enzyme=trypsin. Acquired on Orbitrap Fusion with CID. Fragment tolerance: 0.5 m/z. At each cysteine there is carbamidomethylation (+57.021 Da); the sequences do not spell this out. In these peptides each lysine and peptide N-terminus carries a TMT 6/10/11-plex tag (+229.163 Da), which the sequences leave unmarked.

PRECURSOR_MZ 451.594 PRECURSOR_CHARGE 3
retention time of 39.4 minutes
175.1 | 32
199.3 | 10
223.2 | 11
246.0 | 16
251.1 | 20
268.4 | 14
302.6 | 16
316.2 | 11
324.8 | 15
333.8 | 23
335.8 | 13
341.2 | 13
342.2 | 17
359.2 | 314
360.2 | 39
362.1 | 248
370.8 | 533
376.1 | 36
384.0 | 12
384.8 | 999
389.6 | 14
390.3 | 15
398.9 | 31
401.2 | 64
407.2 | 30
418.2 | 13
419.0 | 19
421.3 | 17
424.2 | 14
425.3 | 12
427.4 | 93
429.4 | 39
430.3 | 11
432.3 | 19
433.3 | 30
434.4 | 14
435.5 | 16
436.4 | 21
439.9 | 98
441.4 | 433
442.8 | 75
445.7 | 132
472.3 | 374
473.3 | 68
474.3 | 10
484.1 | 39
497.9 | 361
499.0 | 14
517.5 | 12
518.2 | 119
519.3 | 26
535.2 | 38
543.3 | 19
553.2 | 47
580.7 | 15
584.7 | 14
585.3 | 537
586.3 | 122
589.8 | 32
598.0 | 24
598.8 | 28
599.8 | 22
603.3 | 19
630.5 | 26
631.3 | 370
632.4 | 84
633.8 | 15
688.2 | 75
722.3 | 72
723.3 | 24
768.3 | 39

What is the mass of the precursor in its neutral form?
Computed: 1351.760 Da. Method: (m/z − 1.00728) × 3.

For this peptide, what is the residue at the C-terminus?
R, that is, arginine.

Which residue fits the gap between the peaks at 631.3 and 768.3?
The spacing of 137.0 matches histidine (H), whose residue mass is 137.1.

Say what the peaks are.
175.1 (y1 +R); 359.2 (y3 +PS); 472.3 (y4 +L); 585.3 (y5 +L); 722.3 (y6 +H); 518.2 (b2 +CQ); 631.3 (b3 +L); 768.3 (b4 +H); 384.8 (b4²⁺); 441.4 (b5²⁺ +L); 497.9 (b6²⁺ +L); 589.8 (b8²⁺ +PS); 362.1 (a1 or y6²⁺); 445.7 (precursor-H2O³⁺); 360.2 (y3 M+1); 519.3 (b2 M+1); 586.3 (y5 M+1); 632.4 (b3 M+1); 723.3 (y6 M+1)

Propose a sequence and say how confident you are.
  CQLHLLPSR	confident

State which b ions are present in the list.
b2, b3, b4, b5, b6 and b8.

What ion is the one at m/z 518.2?
It is b2 at m/z 518.2: the first 2 residues (CQ), charge 1+.

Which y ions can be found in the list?
y1, y3, y4, y5 and y6.

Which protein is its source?
Guanine nucleotide-exchange factor SEC12 (PREB, Q9HCU5), residues 378 to 386.